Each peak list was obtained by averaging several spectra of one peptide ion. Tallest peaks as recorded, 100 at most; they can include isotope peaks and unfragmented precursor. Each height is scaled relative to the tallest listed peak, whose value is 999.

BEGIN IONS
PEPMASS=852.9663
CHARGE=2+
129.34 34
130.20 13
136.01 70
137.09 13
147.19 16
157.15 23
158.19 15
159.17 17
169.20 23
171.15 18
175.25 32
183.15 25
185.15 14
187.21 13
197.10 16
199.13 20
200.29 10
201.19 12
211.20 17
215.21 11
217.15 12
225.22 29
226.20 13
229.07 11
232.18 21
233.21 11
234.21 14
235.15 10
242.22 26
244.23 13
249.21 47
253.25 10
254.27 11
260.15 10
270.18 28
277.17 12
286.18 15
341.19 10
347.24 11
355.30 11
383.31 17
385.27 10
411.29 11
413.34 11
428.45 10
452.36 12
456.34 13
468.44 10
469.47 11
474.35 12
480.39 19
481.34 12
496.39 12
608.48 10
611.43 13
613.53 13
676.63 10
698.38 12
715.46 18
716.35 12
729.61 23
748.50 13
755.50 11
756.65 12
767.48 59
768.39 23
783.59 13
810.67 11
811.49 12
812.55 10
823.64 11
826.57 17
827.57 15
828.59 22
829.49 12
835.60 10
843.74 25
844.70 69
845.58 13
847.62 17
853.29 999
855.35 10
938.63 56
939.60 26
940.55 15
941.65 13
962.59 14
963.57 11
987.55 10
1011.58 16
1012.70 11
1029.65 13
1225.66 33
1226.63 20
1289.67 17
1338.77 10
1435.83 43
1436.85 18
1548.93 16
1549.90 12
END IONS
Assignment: RIPIPVFDMYGIGAR (99%)
Modified residues: none
Chemical formula: C79H125N21O19S
Calculated monoisotopic mass: 1703.9181 Da
Share of listed intensity explained: 25%
Bonds covered: 9 of 14
Order not shown by the fragments: P5-V6, M9-G11, I12-A14
Fragment assignments: 175.25 = y1 | 767.48 = y7 | 1029.65 = y9 | 1225.66 = y11 | 613.53 = y11^2 | 1338.77 = y12 | 1435.83 = y13 | 1548.93 = y14 | 270.18 = b2 | 480.39 = b4 | 676.63 = b6 | 823.64 = b7 | 938.63 = b8 | 1289.67 = b11 | 157.15 = y1-H2O | 286.18 = y3-NH3 | 456.34 = y5-NH3 | 1011.58 = y9-H2O | 253.25 = b2-NH3 | 242.22 = a2 | 452.36 = a4 | 843.74 = parent-H2O^2 | 136.01 = immonium Y | 768.39 = y7+i | 939.60 = b8+i | 1012.70 = y9-H2O+i | 1226.63 = y11+i | 1436.85 = y13+i | 1549.90 = y14+i

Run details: Organism: Zea mays. Ion dissociation was performed by HCD. The fragment scans are low resolution (about ±0.5 m/z).